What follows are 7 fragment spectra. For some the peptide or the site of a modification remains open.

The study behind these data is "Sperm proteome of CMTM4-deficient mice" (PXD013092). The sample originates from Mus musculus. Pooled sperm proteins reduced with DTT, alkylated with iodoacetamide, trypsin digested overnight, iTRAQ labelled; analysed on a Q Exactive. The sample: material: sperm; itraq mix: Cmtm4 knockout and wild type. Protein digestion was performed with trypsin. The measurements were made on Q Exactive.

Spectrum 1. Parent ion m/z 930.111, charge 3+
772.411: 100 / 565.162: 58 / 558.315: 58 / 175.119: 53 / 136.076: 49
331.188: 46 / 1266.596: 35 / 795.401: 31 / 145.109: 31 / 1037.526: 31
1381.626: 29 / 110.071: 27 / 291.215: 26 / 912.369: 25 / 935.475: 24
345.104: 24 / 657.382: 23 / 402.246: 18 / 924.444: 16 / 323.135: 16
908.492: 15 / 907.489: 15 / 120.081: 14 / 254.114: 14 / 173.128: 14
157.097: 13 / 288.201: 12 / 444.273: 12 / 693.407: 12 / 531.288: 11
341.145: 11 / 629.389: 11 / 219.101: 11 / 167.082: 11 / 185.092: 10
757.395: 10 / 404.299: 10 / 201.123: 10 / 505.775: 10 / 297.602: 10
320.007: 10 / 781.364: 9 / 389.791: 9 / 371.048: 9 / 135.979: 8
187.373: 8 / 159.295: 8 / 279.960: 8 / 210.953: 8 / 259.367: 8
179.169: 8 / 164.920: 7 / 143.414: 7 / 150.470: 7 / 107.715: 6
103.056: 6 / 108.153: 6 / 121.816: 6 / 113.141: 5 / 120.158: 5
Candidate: [iTRAQ4plex]-WINVDYPSSSIN[Deamidated]GGDIETYENIR via the M+1 peak, 0.90
Fragment annotation:
175.119,y1+
288.201,y2+
402.246,y3+
531.288,y4+
795.401,y6+
924.444,y7+
1037.526,y8+
1266.596,y11+
1381.626,y12+
331.188,b1+
444.273,b2+
558.315,b3+
657.382,b4+
772.411,b5+
935.475,b6+
629.389,a4+
157.097,int PS-CO
167.082,int PS-H2O
173.128,int SI-CO
185.092,int PS
201.123,int SI
345.104,int N[Deamidated]GGD
136.076,imm. Y
145.109,cleaved tag

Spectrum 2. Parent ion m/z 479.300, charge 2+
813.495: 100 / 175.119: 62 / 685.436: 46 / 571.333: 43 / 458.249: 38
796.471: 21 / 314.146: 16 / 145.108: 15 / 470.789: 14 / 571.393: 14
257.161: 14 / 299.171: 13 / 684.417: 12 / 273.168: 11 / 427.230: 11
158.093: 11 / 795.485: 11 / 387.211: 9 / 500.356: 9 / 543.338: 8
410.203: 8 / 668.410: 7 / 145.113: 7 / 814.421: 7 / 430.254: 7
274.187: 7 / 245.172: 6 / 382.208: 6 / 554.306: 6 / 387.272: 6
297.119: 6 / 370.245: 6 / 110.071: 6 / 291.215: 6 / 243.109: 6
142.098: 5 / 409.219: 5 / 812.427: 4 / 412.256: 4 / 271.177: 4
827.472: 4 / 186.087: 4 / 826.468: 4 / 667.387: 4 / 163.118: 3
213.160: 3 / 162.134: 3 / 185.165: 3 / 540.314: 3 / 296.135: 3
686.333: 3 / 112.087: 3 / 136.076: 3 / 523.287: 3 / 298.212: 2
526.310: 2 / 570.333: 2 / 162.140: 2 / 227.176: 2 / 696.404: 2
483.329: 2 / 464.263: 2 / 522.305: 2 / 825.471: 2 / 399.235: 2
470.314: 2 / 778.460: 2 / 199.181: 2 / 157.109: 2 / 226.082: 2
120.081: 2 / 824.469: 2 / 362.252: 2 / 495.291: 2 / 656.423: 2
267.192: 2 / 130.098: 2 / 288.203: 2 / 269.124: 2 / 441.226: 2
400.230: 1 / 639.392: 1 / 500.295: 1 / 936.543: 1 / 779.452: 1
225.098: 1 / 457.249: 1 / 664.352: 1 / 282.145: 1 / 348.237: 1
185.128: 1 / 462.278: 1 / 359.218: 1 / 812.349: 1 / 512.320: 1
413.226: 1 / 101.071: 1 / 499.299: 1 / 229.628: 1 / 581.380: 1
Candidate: [iTRAQ4plex]-QNAILVR, 0.35 or [iTRAQ4plex]-QNALIVR, 0.30 or [iTRAQ4plex]-QNALLVR, 0.30
Fragment annotation under the best match:
175.119,y1+
274.187,y2+
387.272,y3+
500.356,y4+
571.393,y5+
685.436,y6+
273.168,b1+
387.211,b2+
458.249,b3+
571.333,b4+
684.417,b5+
157.109,y1-H2O+
158.093,y1-NH3+
257.161,y2-NH3+
370.245,y3-NH3+
483.329,y4-NH3+
668.410,y6-NH3+
441.226,b3-NH3+
554.306,b4-NH3+
667.387,b5-NH3+
245.172,a1+
359.218,a2+
430.254,a3+
543.338,a4+
656.423,a5+
470.789,p-NH3++
185.128,int AI
185.165,int LV-CO
186.087,int NA
199.181,int IL-CO
213.160,int LV
227.176,int IL
298.212,int AIL
299.171,int NAI
412.256,int NAIL
101.071,imm. Q
112.087,imm. R-NH3
145.108,cleaved tag

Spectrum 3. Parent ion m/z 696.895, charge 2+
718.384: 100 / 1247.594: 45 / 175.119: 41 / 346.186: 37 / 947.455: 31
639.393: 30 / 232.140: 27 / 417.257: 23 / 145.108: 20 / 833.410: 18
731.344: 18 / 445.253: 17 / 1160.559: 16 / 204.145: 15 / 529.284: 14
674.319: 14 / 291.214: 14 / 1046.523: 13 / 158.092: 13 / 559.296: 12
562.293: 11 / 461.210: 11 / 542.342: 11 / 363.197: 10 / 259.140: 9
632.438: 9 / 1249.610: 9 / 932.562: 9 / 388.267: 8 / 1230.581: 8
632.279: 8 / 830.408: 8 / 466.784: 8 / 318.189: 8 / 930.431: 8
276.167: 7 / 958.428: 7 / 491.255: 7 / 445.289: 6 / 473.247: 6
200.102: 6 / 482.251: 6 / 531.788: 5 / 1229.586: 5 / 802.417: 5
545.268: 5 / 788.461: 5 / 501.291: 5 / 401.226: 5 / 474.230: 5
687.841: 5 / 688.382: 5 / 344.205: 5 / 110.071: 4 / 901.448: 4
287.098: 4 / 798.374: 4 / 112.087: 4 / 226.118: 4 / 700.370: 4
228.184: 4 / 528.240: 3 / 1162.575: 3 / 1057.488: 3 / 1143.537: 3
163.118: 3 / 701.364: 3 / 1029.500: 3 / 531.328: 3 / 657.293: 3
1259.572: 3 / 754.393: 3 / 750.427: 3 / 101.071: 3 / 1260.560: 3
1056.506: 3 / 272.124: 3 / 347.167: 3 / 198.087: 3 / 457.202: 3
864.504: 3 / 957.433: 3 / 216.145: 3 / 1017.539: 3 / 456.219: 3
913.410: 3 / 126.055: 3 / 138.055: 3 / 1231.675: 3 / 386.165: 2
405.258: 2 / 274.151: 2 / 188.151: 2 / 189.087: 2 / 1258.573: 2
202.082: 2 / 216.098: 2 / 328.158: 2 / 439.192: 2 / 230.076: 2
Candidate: [iTRAQ4plex]-AQGQPQPPGPK[iTRAQ4plex], 0.90
Fragment annotation:
291.214,y1+
388.267,y2+
445.289,y3+
542.342,y4+
639.393,y5+
864.504,y7+
216.145,b1+
344.205,b2+
401.226,b3+
529.284,b4+
754.393,b6+
750.427,y6-NH3+
188.151,a1+
501.291,a4+
688.382,p-NH3++
101.071,imm. Q
145.108,cleaved tag

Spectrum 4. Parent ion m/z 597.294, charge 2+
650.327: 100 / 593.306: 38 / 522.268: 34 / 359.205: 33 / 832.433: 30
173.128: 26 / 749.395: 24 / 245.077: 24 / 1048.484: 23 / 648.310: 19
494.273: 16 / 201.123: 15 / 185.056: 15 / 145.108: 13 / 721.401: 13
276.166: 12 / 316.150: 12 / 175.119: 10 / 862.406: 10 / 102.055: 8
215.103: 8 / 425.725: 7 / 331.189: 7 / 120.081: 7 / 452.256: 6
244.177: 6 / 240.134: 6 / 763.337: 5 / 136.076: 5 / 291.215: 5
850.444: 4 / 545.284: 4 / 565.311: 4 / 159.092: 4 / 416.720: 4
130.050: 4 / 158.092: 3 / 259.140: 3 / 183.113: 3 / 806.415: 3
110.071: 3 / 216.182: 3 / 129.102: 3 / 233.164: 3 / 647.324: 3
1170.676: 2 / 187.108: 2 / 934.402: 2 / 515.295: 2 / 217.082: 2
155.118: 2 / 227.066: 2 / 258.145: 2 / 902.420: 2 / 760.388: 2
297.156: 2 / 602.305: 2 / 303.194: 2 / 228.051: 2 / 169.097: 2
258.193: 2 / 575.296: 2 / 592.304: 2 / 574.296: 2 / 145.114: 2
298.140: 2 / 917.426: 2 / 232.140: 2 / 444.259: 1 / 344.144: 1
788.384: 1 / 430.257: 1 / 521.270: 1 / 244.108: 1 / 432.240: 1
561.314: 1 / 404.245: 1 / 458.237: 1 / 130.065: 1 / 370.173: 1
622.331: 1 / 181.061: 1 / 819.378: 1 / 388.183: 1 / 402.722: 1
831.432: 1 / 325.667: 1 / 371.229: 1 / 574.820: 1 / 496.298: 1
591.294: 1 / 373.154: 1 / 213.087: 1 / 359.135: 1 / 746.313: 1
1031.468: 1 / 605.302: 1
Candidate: [iTRAQ4plex]-WVDGWETR via the M+1 peak, 0.90
Fragment annotation:
175.119,y1+
276.166,y2+
591.294,y4+
648.310,y5+
763.337,y6+
862.406,y7+
331.189,b1+
430.257,b2+
545.284,b3+
602.305,b4+
788.384,b5+
917.426,b6+
158.092,y1-NH3+
259.140,y2-NH3+
388.183,y3-NH3+
746.313,y6-NH3+
303.194,a1+
760.388,a5+
102.055,imm. E
159.092,imm. W
145.108,cleaved tag

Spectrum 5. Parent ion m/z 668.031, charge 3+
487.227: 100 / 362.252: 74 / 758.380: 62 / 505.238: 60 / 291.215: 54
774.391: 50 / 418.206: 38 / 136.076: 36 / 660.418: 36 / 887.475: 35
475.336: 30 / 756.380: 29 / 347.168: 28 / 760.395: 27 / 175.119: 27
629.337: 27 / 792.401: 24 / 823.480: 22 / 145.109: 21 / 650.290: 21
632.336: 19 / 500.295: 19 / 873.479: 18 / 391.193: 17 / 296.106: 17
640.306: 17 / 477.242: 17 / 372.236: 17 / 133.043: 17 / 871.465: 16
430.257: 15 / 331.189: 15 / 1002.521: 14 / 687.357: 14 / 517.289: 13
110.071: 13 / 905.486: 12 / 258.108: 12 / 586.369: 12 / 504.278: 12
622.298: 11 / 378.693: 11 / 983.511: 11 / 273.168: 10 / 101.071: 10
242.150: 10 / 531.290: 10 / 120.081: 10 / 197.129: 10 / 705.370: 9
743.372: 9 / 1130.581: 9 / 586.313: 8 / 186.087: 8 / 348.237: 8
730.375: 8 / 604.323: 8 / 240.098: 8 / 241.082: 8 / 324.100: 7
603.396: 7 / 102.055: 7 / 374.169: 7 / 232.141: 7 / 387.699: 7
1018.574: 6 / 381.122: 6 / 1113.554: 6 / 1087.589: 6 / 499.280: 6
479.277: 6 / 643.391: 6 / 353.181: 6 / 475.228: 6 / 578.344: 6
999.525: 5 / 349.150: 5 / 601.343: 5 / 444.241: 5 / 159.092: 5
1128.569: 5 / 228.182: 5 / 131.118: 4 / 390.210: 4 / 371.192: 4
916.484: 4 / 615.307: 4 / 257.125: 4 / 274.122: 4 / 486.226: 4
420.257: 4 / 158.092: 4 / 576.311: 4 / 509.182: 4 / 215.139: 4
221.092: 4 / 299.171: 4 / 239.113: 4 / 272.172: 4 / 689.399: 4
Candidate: [iTRAQ4plex]-WVSSTSLLC[Carbamidomethyl]YGQIAK[iTRAQ4plex] via the M+1 peak, 0.99
Fragment annotation:
291.215,y1+
362.252,y2+
475.336,y3+
603.396,y4+
660.418,y5+
823.480,y6+
983.511,y7+
331.189,b1+
430.257,b2+
517.289,b3+
604.323,b4+
705.370,b5+
792.401,b6+
905.486,b7+
1018.574,b8+
586.369,y4-NH3+
643.391,y5-NH3+
499.280,b3-H2O+
586.313,b4-H2O+
687.357,b5-H2O+
774.391,b6-H2O+
887.475,b7-H2O+
299.171,int GQI
349.150,int YGQ
381.122,int C[Carbamidomethyl]YG
509.182,int C[Carbamidomethyl]YGQ
101.071,imm. Q
133.043,imm. C(cam)
136.076,imm. Y
159.092,imm. W
145.109,cleaved tag

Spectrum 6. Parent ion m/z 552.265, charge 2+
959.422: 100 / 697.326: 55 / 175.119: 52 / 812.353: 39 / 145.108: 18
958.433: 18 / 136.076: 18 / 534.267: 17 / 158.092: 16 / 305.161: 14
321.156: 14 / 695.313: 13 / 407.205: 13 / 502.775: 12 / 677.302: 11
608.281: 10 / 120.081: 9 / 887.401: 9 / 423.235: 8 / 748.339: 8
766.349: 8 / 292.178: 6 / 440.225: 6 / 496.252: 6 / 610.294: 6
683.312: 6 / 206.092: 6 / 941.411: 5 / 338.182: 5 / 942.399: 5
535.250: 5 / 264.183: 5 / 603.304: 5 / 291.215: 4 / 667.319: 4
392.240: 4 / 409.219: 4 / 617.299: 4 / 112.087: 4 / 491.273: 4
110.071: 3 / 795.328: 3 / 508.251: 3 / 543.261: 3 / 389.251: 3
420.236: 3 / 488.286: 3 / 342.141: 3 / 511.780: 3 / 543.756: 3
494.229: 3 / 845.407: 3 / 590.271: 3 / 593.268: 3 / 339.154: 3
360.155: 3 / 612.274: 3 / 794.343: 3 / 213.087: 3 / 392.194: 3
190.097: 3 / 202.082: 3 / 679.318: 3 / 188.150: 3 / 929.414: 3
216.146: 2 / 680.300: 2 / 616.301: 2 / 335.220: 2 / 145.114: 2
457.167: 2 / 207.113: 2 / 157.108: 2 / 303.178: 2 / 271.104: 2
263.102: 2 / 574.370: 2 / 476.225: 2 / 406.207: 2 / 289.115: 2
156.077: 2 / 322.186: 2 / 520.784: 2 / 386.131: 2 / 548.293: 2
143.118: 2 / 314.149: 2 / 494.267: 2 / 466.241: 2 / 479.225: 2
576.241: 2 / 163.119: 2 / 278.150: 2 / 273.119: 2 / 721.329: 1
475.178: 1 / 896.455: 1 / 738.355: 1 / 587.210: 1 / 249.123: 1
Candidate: [iTRAQ4plex]-FDSNSAYR, 0.99
Fragment annotation:
175.119,y1+
338.182,y2+
409.219,y3+
496.252,y4+
610.294,y5+
697.326,y6+
812.353,y7+
292.178,b1+
407.205,b2+
608.281,b4+
695.313,b5+
766.349,b6+
929.414,b7+
157.108,y1-H2O+
158.092,y1-NH3+
321.156,y2-NH3+
392.194,y3-NH3+
479.225,y4-NH3+
593.268,y5-NH3+
679.318,y6-H2O+
680.300,y6-NH3+
794.343,y7-H2O+
795.328,y7-NH3+
476.225,b3-H2O+
590.271,b4-H2O+
677.302,b5-H2O+
748.339,b6-H2O+
264.183,a1+
466.241,a3+
667.319,a5+
738.355,a6+
543.261,p-H2O++
543.756,p-NH3++
202.082,int SN
271.104,int SNS-H2O
273.119,int NSA
289.115,int SNS
112.087,imm. R-NH3
120.081,imm. F
136.076,imm. Y
145.108,cleaved tag

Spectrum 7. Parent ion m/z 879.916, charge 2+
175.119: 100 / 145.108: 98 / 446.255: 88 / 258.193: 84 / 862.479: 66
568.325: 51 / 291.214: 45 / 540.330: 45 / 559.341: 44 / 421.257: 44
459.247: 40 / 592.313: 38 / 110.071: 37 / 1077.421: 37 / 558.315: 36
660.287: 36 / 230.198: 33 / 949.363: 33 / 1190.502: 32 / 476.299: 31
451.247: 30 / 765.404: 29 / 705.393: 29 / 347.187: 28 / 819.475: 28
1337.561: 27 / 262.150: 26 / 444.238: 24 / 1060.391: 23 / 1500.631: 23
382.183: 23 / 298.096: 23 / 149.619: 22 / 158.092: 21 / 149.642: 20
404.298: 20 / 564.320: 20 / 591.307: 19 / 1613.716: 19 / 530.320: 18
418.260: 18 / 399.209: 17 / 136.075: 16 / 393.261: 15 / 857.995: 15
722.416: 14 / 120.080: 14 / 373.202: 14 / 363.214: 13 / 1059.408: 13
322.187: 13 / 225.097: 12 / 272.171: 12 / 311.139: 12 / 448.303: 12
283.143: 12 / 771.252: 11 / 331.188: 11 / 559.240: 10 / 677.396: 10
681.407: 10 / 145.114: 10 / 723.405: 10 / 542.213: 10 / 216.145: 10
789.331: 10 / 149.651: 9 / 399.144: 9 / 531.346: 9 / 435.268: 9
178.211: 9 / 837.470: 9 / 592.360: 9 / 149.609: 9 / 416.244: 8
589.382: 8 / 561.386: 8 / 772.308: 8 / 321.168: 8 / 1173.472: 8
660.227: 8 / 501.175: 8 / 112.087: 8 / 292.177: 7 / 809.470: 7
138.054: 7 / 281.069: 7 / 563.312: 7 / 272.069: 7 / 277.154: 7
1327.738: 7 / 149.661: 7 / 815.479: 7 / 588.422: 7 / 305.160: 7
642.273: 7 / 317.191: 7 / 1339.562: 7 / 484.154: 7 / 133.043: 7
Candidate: [iTRAQ4plex]-LYFLQC[Carbamidomethyl]ETC[Carbamidomethyl]HSR via the M+1 peak, 0.99
Fragment annotation:
175.119,y1+
262.150,y2+
399.209,y3+
559.240,y4+
660.287,y5+
789.331,y6+
949.363,y7+
1077.421,y8+
1190.502,y9+
1337.561,y10+
1500.631,y11+
258.193,b1+
421.257,b2+
568.325,b3+
681.407,b4+
809.470,b5+
158.092,y1-NH3+
382.183,y3-NH3+
542.213,y4-NH3+
642.273,y5-H2O+
772.308,y6-NH3+
1059.408,y8-H2O+
1060.391,y8-NH3+
1173.472,y9-NH3+
230.198,a1+
393.261,a2+
540.330,a3+
399.144,int TC[Carbamidomethyl]H
110.071,imm. H
112.087,imm. R-NH3
120.080,imm. F
133.043,imm. C(cam)
136.075,imm. Y
145.108,cleaved tag